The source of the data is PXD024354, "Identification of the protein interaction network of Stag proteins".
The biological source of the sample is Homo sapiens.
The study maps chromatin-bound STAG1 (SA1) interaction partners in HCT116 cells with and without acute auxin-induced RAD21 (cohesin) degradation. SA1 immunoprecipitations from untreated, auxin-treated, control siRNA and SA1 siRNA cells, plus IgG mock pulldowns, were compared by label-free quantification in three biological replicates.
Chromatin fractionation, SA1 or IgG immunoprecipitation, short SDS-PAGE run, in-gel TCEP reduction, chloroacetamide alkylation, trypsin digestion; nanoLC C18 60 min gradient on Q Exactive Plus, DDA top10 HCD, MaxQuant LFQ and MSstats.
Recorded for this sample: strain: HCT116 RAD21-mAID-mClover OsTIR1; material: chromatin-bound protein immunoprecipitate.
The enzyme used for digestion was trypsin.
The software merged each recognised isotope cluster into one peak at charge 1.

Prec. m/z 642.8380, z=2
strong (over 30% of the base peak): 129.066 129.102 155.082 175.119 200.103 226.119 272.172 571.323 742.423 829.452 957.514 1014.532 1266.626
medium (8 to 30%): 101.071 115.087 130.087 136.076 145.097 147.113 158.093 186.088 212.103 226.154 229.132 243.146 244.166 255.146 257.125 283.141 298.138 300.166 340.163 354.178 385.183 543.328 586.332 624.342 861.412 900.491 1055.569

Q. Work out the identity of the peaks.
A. 175.119: y1 | 272.172: y2 | 586.332: y6 | 742.423: y8 | 829.452: y9 | 900.491: y10 | 957.514: y11 | 1014.532: y12 | 129.066: b2 | 200.103: b3 | 385.183: b6 | 158.093: y1-17 | 255.146: y2-17 | 101.071: a2 | 186.088: AGG internal | 257.125: GAAG internal

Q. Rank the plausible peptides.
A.
#1 AGAAGGASVGGSGLPR	99%

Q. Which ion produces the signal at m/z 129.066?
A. m/z 129.066 = b2; the first 2 residues (AG), charge 1+.

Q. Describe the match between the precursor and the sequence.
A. Compared with the calculated m/z (642.8364), the error amounts to +2.5 ppm.

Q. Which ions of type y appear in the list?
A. y1, y2, y6, y8, y9, y10, y11 and y12.